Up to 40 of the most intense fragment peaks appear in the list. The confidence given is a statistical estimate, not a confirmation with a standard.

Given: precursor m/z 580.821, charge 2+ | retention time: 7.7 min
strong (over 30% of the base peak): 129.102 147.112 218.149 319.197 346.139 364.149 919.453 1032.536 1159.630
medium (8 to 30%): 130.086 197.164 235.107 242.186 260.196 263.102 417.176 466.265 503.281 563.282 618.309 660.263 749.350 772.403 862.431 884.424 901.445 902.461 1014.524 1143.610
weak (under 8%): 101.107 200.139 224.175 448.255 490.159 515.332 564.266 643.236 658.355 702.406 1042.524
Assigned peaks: 147.112 y(1)+; 260.196 y(2)+; 503.281 y(4)+; 618.309 y(5)+; 749.350 y(6)+; 862.431 y(7)+; 919.453 y(8)+; 1032.536 y(9)+; 242.186 b(2)+; 658.355 b(6)+; 772.403 b(7)+; 901.445 b(8)+; 1014.524 b(9)+; 129.102 y(1)-H2O+; 130.086 y(1)-NH3+; 224.175 b(2)-H2O+; 884.424 b(8)-NH3+; 101.107 a(1)+; 417.176 int GLMD; 490.159 int MDNE
Peptide call: KLGLMDNEIK, probability 99%
Modifications: none; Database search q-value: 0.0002; Neutral mass: 1159.627 Da

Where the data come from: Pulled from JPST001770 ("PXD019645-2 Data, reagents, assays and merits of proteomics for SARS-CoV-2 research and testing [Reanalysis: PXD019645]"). enzyme=trypsin. Measured on Orbitrap Fusion Lumos.